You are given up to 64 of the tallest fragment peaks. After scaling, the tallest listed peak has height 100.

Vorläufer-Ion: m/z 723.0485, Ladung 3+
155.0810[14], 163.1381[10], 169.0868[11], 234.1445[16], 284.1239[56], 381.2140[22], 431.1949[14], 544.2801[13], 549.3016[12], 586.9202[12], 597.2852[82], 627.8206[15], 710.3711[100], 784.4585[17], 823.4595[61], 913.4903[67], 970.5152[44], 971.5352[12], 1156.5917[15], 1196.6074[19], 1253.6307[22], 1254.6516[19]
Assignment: not identified

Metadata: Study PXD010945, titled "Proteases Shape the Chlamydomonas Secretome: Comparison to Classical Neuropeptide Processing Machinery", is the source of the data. Sample source (organism): Chlamydomonas reinhardtii. Recorded for this sample: material: soluble secretome of mating gametes; extract: SDS-PAGE gel slice, tryptic digest. Protease used: trypsin. Measured on Orbitrap Fusion.